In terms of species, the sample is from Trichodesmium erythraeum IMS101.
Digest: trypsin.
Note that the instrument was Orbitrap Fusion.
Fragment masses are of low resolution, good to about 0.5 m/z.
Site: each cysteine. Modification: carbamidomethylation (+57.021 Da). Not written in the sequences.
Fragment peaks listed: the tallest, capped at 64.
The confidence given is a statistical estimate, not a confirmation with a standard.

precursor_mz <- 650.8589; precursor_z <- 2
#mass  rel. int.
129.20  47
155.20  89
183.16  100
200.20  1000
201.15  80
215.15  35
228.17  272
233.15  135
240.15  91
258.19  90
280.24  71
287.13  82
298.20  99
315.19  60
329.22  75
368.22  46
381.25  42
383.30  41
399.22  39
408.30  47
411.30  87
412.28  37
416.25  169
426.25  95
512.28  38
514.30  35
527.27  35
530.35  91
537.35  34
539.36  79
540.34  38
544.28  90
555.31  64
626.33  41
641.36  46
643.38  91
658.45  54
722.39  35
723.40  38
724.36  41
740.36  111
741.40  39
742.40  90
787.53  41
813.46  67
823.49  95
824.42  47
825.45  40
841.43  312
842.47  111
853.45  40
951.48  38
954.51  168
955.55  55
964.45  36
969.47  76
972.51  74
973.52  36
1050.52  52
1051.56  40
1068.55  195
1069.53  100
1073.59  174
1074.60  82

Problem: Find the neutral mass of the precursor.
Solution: The value is 1299.703 Da, the product of (m/z − 1.00728) and 2.

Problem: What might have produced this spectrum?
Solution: NITGQEKPTVIT
Confidence in the match: 99%

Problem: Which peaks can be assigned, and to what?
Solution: 233.15 (y2) | 530.35 (y5) | 658.45 (y6) | 787.53 (y7) | 972.51 (y9) | 1073.59 (y10) | 537.35 (y10^2) | 228.17 (b2) | 329.22 (b3) | 514.30 (b5) | 643.38 (b6) | 969.47 (b9) | 1068.55 (b10) | 215.15 (y2-H2O) | 315.19 (y3-NH3) | 416.25 (y4-NH3) | 512.28 (y5-H2O) | 641.36 (y6-NH3) | 954.51 (y9-H2O) | 368.22 (b4-H2O) | 626.33 (b6-NH3) | 951.48 (b9-H2O) | 1050.52 (b10-H2O) | 200.20 (a2) | 973.52 (y9 isotope) | 1069.53 (b10 isotope) | 1074.60 (y10 isotope)

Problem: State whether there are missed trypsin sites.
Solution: Missed cleavages: none.

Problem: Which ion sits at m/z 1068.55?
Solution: Ion: b10. m/z: 1068.55. Corresponds to the first 10 residues (NITGQEKPTV), charge 1+.

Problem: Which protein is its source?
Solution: phosphoglucomutase (alpha-D-glucose-1,6-bisphosphate-dependent) (Tery_1084, Q116X2), residues 533 to 544.

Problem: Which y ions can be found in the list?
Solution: y2, y5, y6, y7, y9 and y10.